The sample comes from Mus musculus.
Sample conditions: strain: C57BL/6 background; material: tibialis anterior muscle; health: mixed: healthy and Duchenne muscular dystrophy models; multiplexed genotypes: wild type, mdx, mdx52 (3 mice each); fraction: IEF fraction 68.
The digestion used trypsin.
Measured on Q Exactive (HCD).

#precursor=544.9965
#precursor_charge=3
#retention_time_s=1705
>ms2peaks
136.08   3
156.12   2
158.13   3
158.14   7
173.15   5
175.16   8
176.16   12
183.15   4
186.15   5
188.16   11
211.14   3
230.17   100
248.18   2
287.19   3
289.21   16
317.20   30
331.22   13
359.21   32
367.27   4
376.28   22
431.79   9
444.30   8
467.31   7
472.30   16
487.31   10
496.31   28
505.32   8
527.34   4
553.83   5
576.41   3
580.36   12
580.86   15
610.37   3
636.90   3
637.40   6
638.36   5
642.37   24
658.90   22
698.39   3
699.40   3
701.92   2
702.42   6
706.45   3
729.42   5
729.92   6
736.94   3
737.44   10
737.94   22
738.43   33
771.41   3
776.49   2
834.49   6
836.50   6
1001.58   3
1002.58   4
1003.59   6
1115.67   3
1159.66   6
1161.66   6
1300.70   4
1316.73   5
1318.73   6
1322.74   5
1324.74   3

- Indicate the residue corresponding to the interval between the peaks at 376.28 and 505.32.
  The distance between the peaks is 129.04, which fits the residue mass of glutamate (E), 129.04.

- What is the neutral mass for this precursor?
  The neutral mass is 1631.968 Da, from (m/z − 1.00728) × 3.

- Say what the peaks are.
  376.28 → y1 +K(tmt)
505.32 → y2 +E
431.79 → y3(2+) +K(tmt)
496.31 → y4(2+) +E
553.83 → y5(2+) +D
610.37 → y6(2+) +L
658.90 → y7(2+) +P
317.20 → b1 +(tmt)-S
527.34 → b3 +PL
642.37 → b4 +D
771.41 → b5 +E
487.31 → y2-18
289.21 → a1
230.17 → cleaved tag

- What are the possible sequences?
  (tmt)-SPLDEK(tmt)EK(tmt) (prob. 99%)

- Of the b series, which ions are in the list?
  b1, b3, b4 and b5.

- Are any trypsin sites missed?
  1, after K6.

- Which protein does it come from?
  Podocalyxin (Podxl, Q9R0M4), residues 313 to 320.

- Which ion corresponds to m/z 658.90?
  m/z 658.90 is due to y7(2+), that is, the last 7 residues (PLDEKEK), charge 2+.